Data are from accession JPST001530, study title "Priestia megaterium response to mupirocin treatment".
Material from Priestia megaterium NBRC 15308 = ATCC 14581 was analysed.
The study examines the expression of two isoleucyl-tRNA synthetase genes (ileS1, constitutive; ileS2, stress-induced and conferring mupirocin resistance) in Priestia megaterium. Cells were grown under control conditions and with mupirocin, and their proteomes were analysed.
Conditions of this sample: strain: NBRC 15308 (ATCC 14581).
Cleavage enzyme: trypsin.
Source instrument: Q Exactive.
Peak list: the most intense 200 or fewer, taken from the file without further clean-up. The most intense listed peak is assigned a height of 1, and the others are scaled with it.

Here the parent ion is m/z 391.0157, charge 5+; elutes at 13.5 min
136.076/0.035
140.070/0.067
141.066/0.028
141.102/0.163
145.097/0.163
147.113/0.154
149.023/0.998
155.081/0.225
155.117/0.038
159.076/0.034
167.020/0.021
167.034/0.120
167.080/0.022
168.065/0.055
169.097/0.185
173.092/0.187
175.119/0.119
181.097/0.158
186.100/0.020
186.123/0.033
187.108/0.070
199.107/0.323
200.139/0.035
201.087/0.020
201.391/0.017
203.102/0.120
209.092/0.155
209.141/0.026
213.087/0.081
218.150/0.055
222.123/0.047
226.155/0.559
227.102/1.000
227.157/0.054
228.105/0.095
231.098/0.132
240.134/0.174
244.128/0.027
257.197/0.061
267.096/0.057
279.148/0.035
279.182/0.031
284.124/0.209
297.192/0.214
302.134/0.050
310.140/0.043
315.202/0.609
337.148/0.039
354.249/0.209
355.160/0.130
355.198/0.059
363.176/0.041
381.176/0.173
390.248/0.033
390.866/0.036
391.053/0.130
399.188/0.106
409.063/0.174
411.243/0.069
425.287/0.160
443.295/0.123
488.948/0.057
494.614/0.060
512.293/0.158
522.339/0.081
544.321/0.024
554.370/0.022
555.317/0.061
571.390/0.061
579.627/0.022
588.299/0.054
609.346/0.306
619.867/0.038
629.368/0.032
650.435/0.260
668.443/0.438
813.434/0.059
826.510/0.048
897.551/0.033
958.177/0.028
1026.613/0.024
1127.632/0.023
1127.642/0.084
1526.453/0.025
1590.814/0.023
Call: ATEPAPEKTEASAPKKPAK (99%)
Mods: none | Calculated mass: 1950.0422 Da | Precursor mass error: -0.0 ppm | Intensity explained: 34% | Cleavages seen: 13 of 18 | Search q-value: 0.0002 | Protein: General stress protein 13 (yugI, A0A0B6ANP4) | Protein positions: 77-95 | Residues whose order the peaks leave open: A1-T2, P6-K8, T9-E10, S12-A13
Assignments: a2 at 145.097 | y1 at 147.113 | b2-H2O at 155.081 | b2 at 173.092 | y2-H2O at 200.139 | y2 at 218.150 | b3-H2O at 284.124 | y3-H2O at 297.192 | b3 at 302.134 | y3 at 315.202 | int PKK at 354.249 | int PEK at 355.198 | b4-H2O at 381.176 | b4 at 399.188 | y4-H2O at 425.287 | y4 at 443.295 | y14^3 at 494.614 | int PKKPA at 522.339 | y5-NH3 at 554.370 | y11-H2O^2 at 555.317 | y5 at 571.390 | y6 at 668.443 | y8 at 826.510 | y9 at 897.551 | y11 at 1127.642